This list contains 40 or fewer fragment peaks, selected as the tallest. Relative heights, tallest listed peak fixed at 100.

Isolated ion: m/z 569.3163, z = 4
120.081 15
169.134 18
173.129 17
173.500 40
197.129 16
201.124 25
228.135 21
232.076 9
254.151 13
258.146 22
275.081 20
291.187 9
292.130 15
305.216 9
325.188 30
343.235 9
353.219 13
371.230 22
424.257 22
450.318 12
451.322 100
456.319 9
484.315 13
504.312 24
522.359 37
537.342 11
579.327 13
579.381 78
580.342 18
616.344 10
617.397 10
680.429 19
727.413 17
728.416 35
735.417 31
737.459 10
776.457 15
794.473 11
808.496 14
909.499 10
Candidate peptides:
  ISLGLPVGAVINC(cam)ADNTGAK(tmtpro) (almost certain, 99%)
Mods: carbamidomethylation on C13 and a TMTpro tag on K20 | Precursor error: -0.6 ppm | Explained intensity: 68% | Bond coverage: 10 of 19 | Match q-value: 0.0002 | Protein's organism: Mus musculus | Measured neutral mass: 2273.236 Da
Ion assignments:
* 169.134 = int PV-CO
* 173.129 = a2
* 197.129 = int PV
* 201.124 = b2
* 228.135 = int IN
* 232.076 = int C(cam)A
* 254.151 = int PVG
* 258.146 = int SLG
* 275.081 = int NC(cam)
* 305.216 = cleaved tag
* 325.188 = int PVGA
* 343.235 = a4
* 353.219 = b4-H2O
* 371.230 = b4
* 424.257 = int PVGAV
* 451.322 = y1
* 456.319 = a5
* 484.315 = b5
* 522.359 = y2
* 537.342 = int PVGAVI
* 579.381 = y3
* 737.459 = b8
* 776.457 = y5-H2O
* 794.473 = y5
* 808.496 = b9
* 909.499 = y6

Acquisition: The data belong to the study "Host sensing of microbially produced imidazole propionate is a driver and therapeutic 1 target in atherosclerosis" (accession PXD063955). organism=Mus musculus. Enzymatic digestion was performed using trypsin. Fragment spectra were generated by HCD and measured on Orbitrap Fusion.